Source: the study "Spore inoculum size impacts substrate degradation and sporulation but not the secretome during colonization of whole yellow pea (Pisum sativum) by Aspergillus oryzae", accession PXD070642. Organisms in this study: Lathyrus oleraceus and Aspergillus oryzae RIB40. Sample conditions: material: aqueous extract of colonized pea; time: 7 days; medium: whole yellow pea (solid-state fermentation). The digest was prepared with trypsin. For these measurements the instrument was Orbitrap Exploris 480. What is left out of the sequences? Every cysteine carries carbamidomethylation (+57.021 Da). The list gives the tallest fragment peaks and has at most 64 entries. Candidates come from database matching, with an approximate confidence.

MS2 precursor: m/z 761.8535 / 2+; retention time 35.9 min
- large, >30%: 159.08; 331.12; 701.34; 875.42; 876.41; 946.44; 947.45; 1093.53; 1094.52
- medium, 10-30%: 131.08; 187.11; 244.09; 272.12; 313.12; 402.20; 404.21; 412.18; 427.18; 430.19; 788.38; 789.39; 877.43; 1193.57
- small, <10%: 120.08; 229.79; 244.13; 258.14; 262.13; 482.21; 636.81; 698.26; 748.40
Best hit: SAGDVFASSPAEEQK
Reliability: confident
Formula: C64H99N17O26 | Calculated monoisotopic mass: 1521.6947 Da | Error: -1.5 ppm | Explained intensity: 57% | Bond coverage: 8 of 14 | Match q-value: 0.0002 | Protein's organism: Aspergillus oryzae | Order not shown by the fragments: S1-A2, G3-D4, P10-E12, E13-K15
Peak labels: [(404.21, "y3 +EQK"), (701.34, "y6 +PAE"), (788.38, "y7 +S"), (875.42, "y8 +S"), (946.44, "y9 +A"), (1093.53, "y10 +F"), (159.08, "b2 +SA"), (331.12, "b4 +GD"), (430.19, "b5 +V"), (258.14, "y2-NH3"), (313.12, "b4-H2O"), (412.18, "b5-H2O"), (131.08, "a2"), (402.20, "a5"), (244.09, "internal-AGD"), (272.12, "internal-GDV"), (427.18, "internal-PAEE"), (120.08, "Imm-F")]